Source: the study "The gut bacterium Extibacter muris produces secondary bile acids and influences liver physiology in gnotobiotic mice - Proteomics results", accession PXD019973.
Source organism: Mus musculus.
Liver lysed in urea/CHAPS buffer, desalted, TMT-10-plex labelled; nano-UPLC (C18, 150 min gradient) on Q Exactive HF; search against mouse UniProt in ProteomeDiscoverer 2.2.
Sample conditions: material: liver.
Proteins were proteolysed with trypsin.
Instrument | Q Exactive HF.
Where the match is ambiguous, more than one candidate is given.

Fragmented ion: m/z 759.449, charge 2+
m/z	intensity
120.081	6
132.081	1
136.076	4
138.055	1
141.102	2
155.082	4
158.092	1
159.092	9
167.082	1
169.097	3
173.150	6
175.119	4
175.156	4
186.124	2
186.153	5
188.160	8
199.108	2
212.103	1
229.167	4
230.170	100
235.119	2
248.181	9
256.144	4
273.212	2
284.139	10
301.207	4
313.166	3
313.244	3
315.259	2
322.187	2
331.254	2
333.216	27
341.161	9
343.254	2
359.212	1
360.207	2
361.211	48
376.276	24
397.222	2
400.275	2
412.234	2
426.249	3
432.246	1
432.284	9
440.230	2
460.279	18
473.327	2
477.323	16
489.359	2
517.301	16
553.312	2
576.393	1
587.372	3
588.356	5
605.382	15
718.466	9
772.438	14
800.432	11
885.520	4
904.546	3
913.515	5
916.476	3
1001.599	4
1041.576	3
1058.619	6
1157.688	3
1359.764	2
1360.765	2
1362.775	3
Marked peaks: 376.276 (y1 +K[TMT6plex]); 477.323 (y2 +T); 605.382 (y3 +Q); 718.466 (y4 +I); 904.546 (y5 +W); 1001.599 (y6 +P); 1058.619 (y7 +G); 1157.688 (y8 +V); 361.211 (b1 +[TMT6plex]-M); 460.279 (b2 +V); 517.301 (b3 +G); 800.432 (b5 +PW); 913.515 (b6 +I); 1041.576 (b7 +Q); 587.372 (y3-H2O); 588.356 (y3-NH3); 333.216 (a1); 432.284 (a2); 772.438 (a5); 885.520 (a6); 155.082 (int GP); 256.144 (int PW-CO); 284.139 (int PW); 341.161 (int GPW); 397.222 (int PWI); 440.230 (int VGPW); 159.092 (imm(W)); 230.170 (cleaved tag)
Possible peptides: {"[TMT6plex]-MVGPWIQTK[TMT6plex]": "high, 99%"}
Elemental formula: C65[13C]8H118N14[15N]2O16S
Calculated monoisotopic mass: 1516.8842 Da
Termini: one end was not made by the enzyme
Stretches of unproven order: none